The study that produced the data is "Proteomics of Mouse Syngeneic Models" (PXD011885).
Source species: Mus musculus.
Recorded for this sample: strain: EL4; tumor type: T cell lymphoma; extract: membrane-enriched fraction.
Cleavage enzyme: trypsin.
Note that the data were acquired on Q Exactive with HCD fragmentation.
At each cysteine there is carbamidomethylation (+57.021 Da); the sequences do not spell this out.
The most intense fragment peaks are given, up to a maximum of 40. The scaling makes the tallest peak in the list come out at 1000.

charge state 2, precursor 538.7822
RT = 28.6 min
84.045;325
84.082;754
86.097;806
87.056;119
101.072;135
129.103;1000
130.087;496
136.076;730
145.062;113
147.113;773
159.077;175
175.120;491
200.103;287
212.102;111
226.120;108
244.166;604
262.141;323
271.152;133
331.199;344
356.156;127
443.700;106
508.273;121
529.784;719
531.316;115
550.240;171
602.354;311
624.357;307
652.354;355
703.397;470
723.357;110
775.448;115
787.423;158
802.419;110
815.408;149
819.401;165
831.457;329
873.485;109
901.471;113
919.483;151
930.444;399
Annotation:
* 129.103 = y1-H2O
* 147.113 = y1
* 84.082 = Imm-K-NH3
* 529.784 = parent-H2O++
* 244.166 = y2
* 130.087 = y1-NH3
* 703.397 = y7
* 930.444 = b11
* 331.199 = y3
* 831.457 = y9
* 602.354 = y6
* 356.156 = b5-H2O
* 531.316 = y5
* 145.062 = b2
Best match: SGTGATATVSPK
Conf.: 0.90
Other candidates: RNPGNLYDK (0.05)
Different peptides fit this precursor.
Molecular formula: C44H77N13O18 | Monoisotopic mass: 1075.5510 Da | Intensity explained: 52% | Bonds covered: 8 of 11 | Species: Mus musculus | Observed mass: 1075.550 Da | Stretches of unproven order: S1-G2, G4-A5, T8-V9